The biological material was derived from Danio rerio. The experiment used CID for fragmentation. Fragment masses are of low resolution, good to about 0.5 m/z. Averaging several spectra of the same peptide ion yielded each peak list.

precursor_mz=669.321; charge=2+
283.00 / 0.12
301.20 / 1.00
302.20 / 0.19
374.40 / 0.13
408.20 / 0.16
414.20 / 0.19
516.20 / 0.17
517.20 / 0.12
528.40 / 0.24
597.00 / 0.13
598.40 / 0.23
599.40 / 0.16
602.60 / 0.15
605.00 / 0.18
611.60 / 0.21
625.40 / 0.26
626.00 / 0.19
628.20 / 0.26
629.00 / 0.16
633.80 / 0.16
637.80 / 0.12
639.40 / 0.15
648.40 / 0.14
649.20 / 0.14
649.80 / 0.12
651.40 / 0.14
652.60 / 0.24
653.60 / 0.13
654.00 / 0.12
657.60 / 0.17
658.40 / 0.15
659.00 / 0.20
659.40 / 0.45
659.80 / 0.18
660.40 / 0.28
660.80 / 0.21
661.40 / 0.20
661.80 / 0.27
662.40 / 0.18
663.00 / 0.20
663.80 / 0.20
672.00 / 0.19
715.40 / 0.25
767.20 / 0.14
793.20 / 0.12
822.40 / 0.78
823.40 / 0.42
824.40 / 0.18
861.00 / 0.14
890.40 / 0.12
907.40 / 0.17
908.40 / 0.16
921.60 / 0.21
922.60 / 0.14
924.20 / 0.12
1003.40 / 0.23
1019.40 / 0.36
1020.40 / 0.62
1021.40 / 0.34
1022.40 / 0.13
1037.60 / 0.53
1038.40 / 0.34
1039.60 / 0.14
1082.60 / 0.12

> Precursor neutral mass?
It is 1336.627 Da, since (m/z − 1.00728) × 2 gives that value.

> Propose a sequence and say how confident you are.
{"AANC(+57.02)VYMNLPGK": "confident, 99%"}

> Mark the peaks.
301.20,y3
822.40,y7
1037.60,b9
659.40,y6
823.40,y7 iso1
1019.40,b9-H2O
1038.40,b9 iso1
528.40,y5
598.40,y10(2+)
921.60,y8
414.20,y4
907.40,b8-NH3
516.20,b5
922.60,y8 iso1